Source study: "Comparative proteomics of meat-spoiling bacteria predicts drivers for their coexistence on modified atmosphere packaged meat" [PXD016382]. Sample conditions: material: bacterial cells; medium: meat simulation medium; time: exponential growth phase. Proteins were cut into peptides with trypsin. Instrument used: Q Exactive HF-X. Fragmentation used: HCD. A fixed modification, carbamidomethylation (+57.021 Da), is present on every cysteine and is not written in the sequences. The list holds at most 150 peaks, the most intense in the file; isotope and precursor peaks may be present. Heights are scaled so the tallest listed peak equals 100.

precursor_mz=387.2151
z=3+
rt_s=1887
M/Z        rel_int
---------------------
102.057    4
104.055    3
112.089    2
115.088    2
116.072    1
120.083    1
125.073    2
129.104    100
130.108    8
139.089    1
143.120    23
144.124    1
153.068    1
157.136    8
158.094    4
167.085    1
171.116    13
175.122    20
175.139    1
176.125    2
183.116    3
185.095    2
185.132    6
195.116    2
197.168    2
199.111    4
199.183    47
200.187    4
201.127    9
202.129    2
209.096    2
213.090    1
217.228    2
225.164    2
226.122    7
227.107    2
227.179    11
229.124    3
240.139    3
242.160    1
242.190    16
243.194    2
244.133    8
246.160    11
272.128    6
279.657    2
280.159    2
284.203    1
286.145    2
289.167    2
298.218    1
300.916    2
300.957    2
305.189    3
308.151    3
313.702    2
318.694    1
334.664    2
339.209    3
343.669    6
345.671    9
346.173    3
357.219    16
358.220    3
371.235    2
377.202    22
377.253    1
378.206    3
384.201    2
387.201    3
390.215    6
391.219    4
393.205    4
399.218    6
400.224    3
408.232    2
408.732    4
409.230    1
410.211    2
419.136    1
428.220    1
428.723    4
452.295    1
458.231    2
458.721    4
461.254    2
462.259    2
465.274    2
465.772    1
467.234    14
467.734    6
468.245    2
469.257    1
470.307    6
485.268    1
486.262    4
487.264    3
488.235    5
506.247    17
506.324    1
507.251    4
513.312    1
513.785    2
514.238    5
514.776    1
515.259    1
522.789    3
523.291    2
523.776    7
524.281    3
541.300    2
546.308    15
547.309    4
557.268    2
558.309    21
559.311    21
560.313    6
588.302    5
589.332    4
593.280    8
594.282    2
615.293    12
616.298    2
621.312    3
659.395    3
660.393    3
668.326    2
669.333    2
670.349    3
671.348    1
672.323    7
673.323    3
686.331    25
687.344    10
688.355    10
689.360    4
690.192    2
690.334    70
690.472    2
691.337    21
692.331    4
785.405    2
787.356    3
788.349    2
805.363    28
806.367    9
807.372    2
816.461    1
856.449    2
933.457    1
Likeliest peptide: ILKDPSEMAR [firm, 99%]
Monoisotopic mass: 1158.6067 Da | Matched intensity: 42% | Bonds covered: 9 of 9 | From protein: DNA topoisomerase 4 subunit A (parC, A0AAW8RC34) | Position in protein: 455-464 | Organism: Carnobacterium divergens | Precursor neutral mass: 1158.623 Da
Fragment matches: 102.057 = immonium E, 104.055 = immonium M, 112.089 = immonium R-NH3, 158.094 = y1-NH3+, 175.122 = y1+, 176.125 = y1+ isotope, 199.183 = a2+, 200.187 = a2+ isotope, 227.179 = b2+, 246.160 = y2+, 318.694 = b6-H2O++, 345.671 = y6++, 346.173 = y6++ isotope, 357.219 = internal LKD, 358.220 = internal LKD isotope, 377.202 = y3+, 378.206 = y3+ isotope, 428.220 = internal KDPS, 452.295 = b4-H2O+, 458.231 = y8-H2O++, 458.721 = y8-NH3++, 467.234 = y8++, 467.734 = y8++ isotope, 470.307 = b4+, 488.235 = y4-H2O+, 506.247 = y4+, 507.251 = y4+ isotope, 514.776 = y9-H2O++, 515.259 = y9-NH3++, 523.776 = y9++, 524.281 = y9++ isotope, 593.280 = y5+, 594.282 = y5+ isotope, 672.323 = y6-H2O+, 673.323 = y6-H2O+ isotope, 690.334 = y6+, 691.337 = y6+ isotope, 787.356 = y7-H2O+, 805.363 = y7+, 806.367 = y7+ isotope, 807.372 = y7+ 2nd isotope, 933.457 = y8+